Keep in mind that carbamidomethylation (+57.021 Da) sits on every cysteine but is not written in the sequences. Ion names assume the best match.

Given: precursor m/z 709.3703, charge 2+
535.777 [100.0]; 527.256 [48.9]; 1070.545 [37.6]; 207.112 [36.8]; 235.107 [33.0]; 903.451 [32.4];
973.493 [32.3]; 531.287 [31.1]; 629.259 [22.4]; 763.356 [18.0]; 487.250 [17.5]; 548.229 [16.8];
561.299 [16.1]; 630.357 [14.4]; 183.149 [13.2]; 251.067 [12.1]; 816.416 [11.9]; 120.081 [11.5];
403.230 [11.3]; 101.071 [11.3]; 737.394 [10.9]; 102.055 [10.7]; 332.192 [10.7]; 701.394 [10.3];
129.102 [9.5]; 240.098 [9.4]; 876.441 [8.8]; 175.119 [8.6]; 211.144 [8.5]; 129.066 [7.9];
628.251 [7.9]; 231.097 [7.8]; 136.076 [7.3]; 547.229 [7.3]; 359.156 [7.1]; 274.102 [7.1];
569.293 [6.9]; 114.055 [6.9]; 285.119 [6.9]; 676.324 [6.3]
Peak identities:
| m/z | ion |
|---|---|
| 175.119 | y1 |
| 561.299 | y5 |
| 676.324 | y6 |
| 763.356 | y7 |
| 876.441 | y8 |
| 973.493 | y9 |
| 487.250 | y9^2 |
| 1070.545 | y10 |
| 535.777 | y10^2 |
| 235.107 | b2 |
| 207.112 | a2 |
| 183.149 | int LP-CO |
| 211.144 | int LP |
| 102.055 | immonium E |
| 120.081 | immonium F |
Matches:
#1 SFLPPLSDGEISR, 0.99
Theoretical neutral mass: 1416.7249 Da
Mass error: +0.8 ppm
Share of listed intensity explained: 52%
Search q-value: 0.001
Source protein: Ribulose bisphosphate carboxylase small subunit, chloroplastic (RBCS, A0A9D4TMP7)
Location: 55-67
Protein's organism: Chlorella vulgaris
Measured neutral mass: 1416.726 Da
Peptide ends: one end was not made by the enzyme

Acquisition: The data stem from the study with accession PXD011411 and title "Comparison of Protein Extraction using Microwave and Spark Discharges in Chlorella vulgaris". This sample is of Chlorella vulgaris origin. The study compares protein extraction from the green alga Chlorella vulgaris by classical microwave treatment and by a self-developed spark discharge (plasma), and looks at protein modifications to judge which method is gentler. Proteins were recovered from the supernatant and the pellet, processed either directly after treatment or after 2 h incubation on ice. Conditions of this sample: material: whole cells; treatment: spark discharge; extract: pellet; time: directly processed. The enzyme used for digestion was trypsin. Note that the data were acquired on Q Exactive with HCD fragmentation.